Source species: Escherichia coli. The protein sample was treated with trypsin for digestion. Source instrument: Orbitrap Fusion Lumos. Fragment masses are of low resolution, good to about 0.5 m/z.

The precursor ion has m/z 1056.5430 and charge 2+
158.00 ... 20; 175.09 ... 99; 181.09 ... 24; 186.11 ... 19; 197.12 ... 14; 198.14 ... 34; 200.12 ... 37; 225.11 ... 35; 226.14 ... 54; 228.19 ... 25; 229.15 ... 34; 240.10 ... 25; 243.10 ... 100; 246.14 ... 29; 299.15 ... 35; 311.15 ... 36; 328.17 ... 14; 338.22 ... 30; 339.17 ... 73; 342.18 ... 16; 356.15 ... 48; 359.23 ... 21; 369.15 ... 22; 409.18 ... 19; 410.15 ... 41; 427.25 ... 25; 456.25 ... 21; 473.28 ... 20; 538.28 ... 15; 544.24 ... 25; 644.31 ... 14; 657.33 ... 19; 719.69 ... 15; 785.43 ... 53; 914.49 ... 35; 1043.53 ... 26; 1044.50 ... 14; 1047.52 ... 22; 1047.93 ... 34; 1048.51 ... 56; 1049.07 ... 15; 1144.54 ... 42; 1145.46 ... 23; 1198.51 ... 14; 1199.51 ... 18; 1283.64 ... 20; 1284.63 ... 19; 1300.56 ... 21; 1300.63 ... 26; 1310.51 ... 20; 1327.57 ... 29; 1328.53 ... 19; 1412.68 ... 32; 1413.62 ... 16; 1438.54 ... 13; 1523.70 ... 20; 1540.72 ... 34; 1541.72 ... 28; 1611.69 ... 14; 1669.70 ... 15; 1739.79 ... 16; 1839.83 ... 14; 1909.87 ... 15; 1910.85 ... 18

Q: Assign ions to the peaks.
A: 175.09 is y1 | 246.14 is y2 | 359.23 is y3 | 473.28 is y4 | 544.24 is y5 | 657.33 is y6 | 785.43 is y7 | 914.49 is y8 | 1043.53 is y9 | 1144.54 is y10 | 1300.63 is y11 | 243.10 is b2 | 356.15 is b3 | 427.25 is b4 | 1198.51 is b10 | 1327.57 is b11 | 158.00 is y1-NH3 | 228.19 is y2-H2O | 342.18 is y3-NH3 | 456.25 is y4-NH3 | 1283.64 is y11-NH3 | 1412.68 is y12-NH3 | 1739.79 is y15-NH3 | 225.11 is b2-H2O | 226.14 is b2-NH3 | 338.22 is b3-H2O | 339.17 is b3-NH3 | 409.18 is b4-H2O | 410.15 is b4-NH3 | 538.28 is b5-NH3 | 1310.51 is b11-NH3 | 1438.54 is b12-NH3 | 328.17 is a3 | 1540.72 is y13-NH3 or a13 | 1047.93 is prec-H2O++ | 1048.51 is prec-NH3++ | 1044.50 is y9 M+1 | 1145.46 is y10 M+1 | 1284.63 is y11-NH3 M+1 | 1328.53 is b11 M+1 | 1413.62 is y12-NH3 M+1

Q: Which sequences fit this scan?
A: QNLAQQERTEEQLANIAR (near certain, 99%)